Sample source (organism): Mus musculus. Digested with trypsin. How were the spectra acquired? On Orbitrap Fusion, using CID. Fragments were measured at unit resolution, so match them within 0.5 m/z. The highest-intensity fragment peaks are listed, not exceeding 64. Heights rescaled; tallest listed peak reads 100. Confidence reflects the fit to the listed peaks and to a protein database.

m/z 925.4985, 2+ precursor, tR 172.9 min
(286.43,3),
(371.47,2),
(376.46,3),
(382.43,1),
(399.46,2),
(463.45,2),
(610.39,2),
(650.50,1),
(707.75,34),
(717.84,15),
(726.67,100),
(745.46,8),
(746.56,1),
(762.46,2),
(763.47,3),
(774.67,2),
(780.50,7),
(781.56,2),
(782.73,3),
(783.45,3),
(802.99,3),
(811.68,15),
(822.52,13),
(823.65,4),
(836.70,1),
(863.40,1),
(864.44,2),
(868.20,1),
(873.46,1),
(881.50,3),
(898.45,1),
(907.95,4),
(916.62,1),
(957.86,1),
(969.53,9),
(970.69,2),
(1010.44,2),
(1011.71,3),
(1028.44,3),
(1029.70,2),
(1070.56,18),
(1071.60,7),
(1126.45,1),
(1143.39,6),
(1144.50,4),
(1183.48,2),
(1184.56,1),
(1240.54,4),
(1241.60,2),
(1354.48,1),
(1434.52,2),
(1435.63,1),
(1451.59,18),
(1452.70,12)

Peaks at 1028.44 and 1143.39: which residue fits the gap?
The interval measures 114.95 and matches aspartate (D), residue mass 115.03.

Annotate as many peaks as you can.
376.46,y1
463.45,y2
707.75,y4
822.52,y5
969.53,y6
1070.56,y7
1451.59,y11
726.67,y11++
811.68,y13++
399.46,b4
780.50,b8
881.50,b9
1028.44,b10
1143.39,b11
763.47,b8-NH3
1011.71,b10-NH3
717.84,y11-H2O++ or y11-NH3++
781.56,b8 iso1
823.65,y5 iso1
970.69,y6 iso1
1071.60,y7 iso1
1144.50,b11 iso1
1452.70,y11 iso1

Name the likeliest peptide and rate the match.
DIGLPNGLTFDPFSK[+229.1629]
Conf.: 0.99

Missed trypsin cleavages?
There are none.

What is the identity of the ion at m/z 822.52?
What appears at m/z 822.52 is y5, namely the last 5 residues (DPFSK), charge 1+.

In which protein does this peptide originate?
Nidogen-2 (Nid2, O88322), residues 1300 to 1314 (not unique: other genes encoding it, 1).